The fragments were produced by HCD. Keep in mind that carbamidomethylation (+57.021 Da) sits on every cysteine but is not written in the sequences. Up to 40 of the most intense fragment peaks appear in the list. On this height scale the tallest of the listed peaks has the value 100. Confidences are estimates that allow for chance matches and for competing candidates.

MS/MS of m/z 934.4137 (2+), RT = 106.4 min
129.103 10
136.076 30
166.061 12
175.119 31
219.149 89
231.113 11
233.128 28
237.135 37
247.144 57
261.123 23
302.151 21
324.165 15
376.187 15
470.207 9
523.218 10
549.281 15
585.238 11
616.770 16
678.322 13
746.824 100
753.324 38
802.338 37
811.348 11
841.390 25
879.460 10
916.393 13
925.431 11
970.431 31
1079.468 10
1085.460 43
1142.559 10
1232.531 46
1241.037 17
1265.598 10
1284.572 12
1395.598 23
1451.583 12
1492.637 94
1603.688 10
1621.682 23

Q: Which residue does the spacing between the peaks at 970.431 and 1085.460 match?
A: Between the peaks lies a gap of 115.029, matching aspartate (D), for which the residue mass is 115.027.

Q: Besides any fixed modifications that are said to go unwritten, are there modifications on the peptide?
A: No modifications to list.

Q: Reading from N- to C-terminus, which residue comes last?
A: Arginine [R].

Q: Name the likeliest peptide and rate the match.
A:
- FVEPYFDEYEMKDR (confidence 99%)

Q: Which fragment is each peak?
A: 136.076 = imm. Y; 175.119 = y1; 219.149 = a2; 233.128 = int PY-CO; 247.144 = b2; 261.123 = int PY; 376.187 = b3; 523.218 = int PYFD; 549.281 = y4; 616.770 = y9 2+; 678.322 = y5; 746.824 = y11 2+; 802.338 = y12-H2O 2+; 811.348 = y12 2+; 841.390 = y6; 970.431 = y7; 1085.460 = y8; 1232.531 = y9; 1395.598 = y10; 1492.637 = y11; 1603.688 = y12-H2O; 1621.682 = y12

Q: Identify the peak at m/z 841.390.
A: m/z 841.390: y6, the last 6 residues (YEMKDR), charge 1+.

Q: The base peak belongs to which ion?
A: m/z: 746.824 | Ion: y11 2+ | Description: the last 11 residues (PYFDEYEMKDR), charge 2+

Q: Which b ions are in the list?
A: b2 and b3.